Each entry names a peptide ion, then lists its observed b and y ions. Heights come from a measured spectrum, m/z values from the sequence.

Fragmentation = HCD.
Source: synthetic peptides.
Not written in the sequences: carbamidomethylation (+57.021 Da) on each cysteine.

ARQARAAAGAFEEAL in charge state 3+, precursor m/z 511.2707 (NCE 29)
132.102 [191] y1
203.139 [115] y2
228.146 [5] b2
332.182 [5] y3
363.212 [2] b7^2
398.730 [3] b8^2
427.241 [9] b4
462.760 [144] b10^2
536.294 [248] b11^2
583.342 [3] b5
600.815 [503] b12^2
665.337 [1000] b13^2
700.855 [348] b14^2
924.512 [2] b10

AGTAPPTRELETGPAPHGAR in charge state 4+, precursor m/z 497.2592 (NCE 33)
129.066 [88] b2
175.119 [87] y1
220.622 [87] y4^2
230.114 [250] b3
246.156 [12] y2
269.148 [470] y5^2
301.151 [48] b4
303.178 [198] y3
304.667 [31] y6^2
353.193 [201] y7^2
381.704 [194] y8^2
432.228 [116] y9^2
440.236 [227] y4
441.227 [55] b9^2
496.749 [13] y10^2
497.769 [90] b10^2
497.927 [48] y14^3
530.278 [532] y15^3
537.289 [974] y5
553.291 [35] y11^2
562.291 [35] b11^2
562.629 [1000] y16^3
586.308 [34] y17^3
608.326 [200] y6
705.379 [260] y7
746.387 [79] y14^2
762.401 [151] y8
794.913 [979] y15^2
843.440 [135] y16^2
863.448 [97] y9
878.958 [11] y17^2
881.448 [9] b9
906.455 [28] b19^2
992.491 [15] y10

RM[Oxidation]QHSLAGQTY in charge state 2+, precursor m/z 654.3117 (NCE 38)
182.081 [351] y1
283.129 [357] y2
304.144 [33] b2
328.650 [1000] b5^2
385.192 [313] b6^2
420.711 [351] b7^2
432.202 [59] b3
449.222 [196] b8^2
513.251 [110] b9^2
569.261 [181] b4
656.293 [169] b5
769.377 [148] b6
840.414 [101] b7
897.436 [182] b8
1025.495 [47] b9

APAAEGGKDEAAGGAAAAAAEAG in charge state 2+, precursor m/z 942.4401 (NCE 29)
147.076 [49] y2
169.097 [183] b2
240.134 [245] b3
276.119 [77] y3
311.171 [128] b4
347.156 [50] y4
418.193 [38] y5
440.214 [274] b5
489.230 [52] y6
497.235 [54] b6
534.751 [38] b12^2
554.257 [41] b7
560.267 [50] y7
563.262 [35] b13^2
591.773 [170] b14^2
627.291 [457] b15^2
662.810 [794] b16^2
698.329 [1000] b17^2
733.847 [789] b18^2
769.366 [439] b19^2
797.379 [82] b9
804.884 [112] b20^2
869.406 [113] b21^2
926.421 [153] b10
997.458 [203] b11
1068.496 [266] b12
1125.517 [63] b13
1182.539 [101] b14
1253.576 [173] b15
1324.613 [159] b16
1395.650 [186] b17
1444.666 [48] y18
1466.687 [162] b18
1537.724 [70] b19

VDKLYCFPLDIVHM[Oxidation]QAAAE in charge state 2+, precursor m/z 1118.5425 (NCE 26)
343.198 [208] b3
456.282 [520] b4
489.230 [136] y5
619.345 [400] b5
636.266 [113] y6
773.325 [391] y7
779.376 [269] b6
872.393 [185] y8
926.444 [767] b7
938.460 [380] b15^2
973.979 [658] b16^2
985.477 [300] y9
1009.497 [862] b17^2
1011.495 [354] y17^2
1045.016 [891] b18^2
1069.008 [124] y18^2
1100.504 [142] y10
1136.581 [175] b9
1251.608 [239] b10
1310.641 [1000] y12
1364.692 [136] b11
1457.709 [315] y13
1463.760 [240] b12
1600.819 [170] b13
1780.803 [272] y15
1893.887 [60] y16

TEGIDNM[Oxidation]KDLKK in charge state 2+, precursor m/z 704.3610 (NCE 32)
147.113 [487] y1
231.098 [821] b2
275.208 [366] y2
288.119 [1000] b3
388.292 [547] y3
401.203 [75] b4
446.750 [35] y7^2
503.319 [192] y4
504.263 [147] y8^2
516.230 [142] b5
560.805 [93] y9^2
589.316 [916] y10^2
631.308 [73] b11^2
631.414 [122] y5
653.837 [180] y11^2
778.449 [67] y6
892.492 [320] y7
905.403 [51] b8
1007.519 [671] y8
1020.430 [307] b9
1133.514 [253] b10
1177.625 [489] y10
1261.609 [91] b11

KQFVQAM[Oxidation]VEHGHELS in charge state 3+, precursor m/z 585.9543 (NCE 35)
106.050 [338] y1
110.071 [1000] immonium H
219.134 [193] y2
257.161 [164] b2
316.182 [138] b5^2
340.162 [45] y6^2
348.177 [21] y3
351.700 [113] b6^2
404.229 [153] b3
404.683 [20] y7^2
425.218 [56] b7^2
485.235 [127] y4
503.298 [244] b4
542.257 [165] y5
563.253 [68] y10^2
607.803 [44] b10^2
627.283 [90] y11^2
631.356 [138] b5
636.314 [80] b11^2
679.316 [253] y6
702.393 [231] b6
704.843 [378] b12^2
750.351 [82] y13^2
769.364 [213] b13^2
808.358 [87] y7
814.380 [41] y14^2
849.429 [98] b7
907.427 [139] y8
948.497 [45] b8
1054.462 [42] y9
1077.540 [33] b9
1125.499 [62] y10

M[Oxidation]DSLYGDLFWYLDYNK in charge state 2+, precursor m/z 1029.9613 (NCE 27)
147.113 [76] y1
261.156 [188] y2
263.070 [721] b2
350.102 [562] b3
424.219 [240] y3
463.186 [312] b4
539.246 [419] y4
626.249 [115] b5
652.330 [387] y5
815.393 [559] y6
911.382 [81] b8
1001.473 [491] y7
1148.541 [351] y8
1261.625 [175] y9
1376.652 [133] y10
1433.674 [1000] y11
1596.737 [695] y12

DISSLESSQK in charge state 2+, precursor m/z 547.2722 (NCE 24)
147.113 [29] y1
229.118 [399] b2
275.171 [10] y2
316.150 [84] b3
346.185 [14] y6^2
362.203 [32] y3
389.701 [5] y7^2
403.182 [17] b4
433.217 [78] y8^2
449.235 [79] y4
489.759 [12] y9^2
516.266 [19] b5
578.278 [166] y5
645.309 [16] b6
691.362 [125] y6
778.394 [214] y7
865.426 [1000] y8

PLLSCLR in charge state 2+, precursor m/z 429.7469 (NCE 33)
175.119 [100] y1
211.144 [305] b2
288.203 [21] y2
324.228 [23] b3
448.234 [43] y3
535.266 [407] y4
648.350 [1000] y5
761.434 [560] y6

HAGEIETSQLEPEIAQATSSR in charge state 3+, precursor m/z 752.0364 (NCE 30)
175.119 [47] y1
198.087 [18] b4^2
209.103 [26] b2
262.151 [31] y2
319.151 [41] b6^2
349.183 [66] y3
369.674 [121] b7^2
413.190 [36] b8^2
450.231 [108] y4
477.220 [48] b9^2
508.251 [106] b5
521.268 [203] y5
530.275 [529] y10^2
533.762 [94] b10^2
637.294 [229] b6
649.326 [220] y6
651.338 [26] y12^2
720.363 [389] y7
738.342 [129] b7
825.374 [74] b8
833.448 [204] y8
953.432 [354] b9
962.490 [83] y9
1059.543 [1000] y10
1066.516 [128] b10
1188.585 [102] y11
1195.559 [346] b11
1301.670 [48] y12
1421.654 [25] b13

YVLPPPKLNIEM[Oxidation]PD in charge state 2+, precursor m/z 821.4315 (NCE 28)
231.098 [1000] y2
263.139 [643] b2
376.223 [77] b3
378.133 [103] y3
473.276 [25] b4
507.176 [8] y4
536.771 [6] y9^2
570.329 [6] b5
585.297 [97] y10^2
632.869 [6] b11^2
633.824 [480] y11^2
690.366 [41] y12^2
1022.603 [7] b9
1072.534 [66] y9
1135.687 [12] b10
1169.587 [152] y10
1264.730 [32] b11
1266.640 [330] y11
1379.724 [23] y12
1411.765 [62] b12

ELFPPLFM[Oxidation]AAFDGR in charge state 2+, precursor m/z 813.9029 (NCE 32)
175.119 [9] y1
232.140 [183] y2
243.134 [152] b2
347.167 [16] y3
390.202 [11] b3
465.711 [10] y8^2
487.255 [7] b4
494.236 [17] y4
522.253 [3] y9^2
565.273 [23] y5
570.779 [131] y10^2
584.308 [4] b5
619.305 [1000] y11^2
636.310 [40] y6
692.840 [19] y12^2
783.345 [36] y7
844.460 [3] b7
930.414 [59] y8
1043.498 [22] y9
1140.551 [137] y10
1237.603 [145] y11
1384.672 [10] y12

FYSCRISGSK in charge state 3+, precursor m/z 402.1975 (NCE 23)
147.113 [26] y1
291.166 [8] y3
311.139 [45] b2
324.195 [5] y6^2
378.198 [11] y4
404.211 [27] y7^2
447.727 [1000] y8^2
529.258 [566] y9^2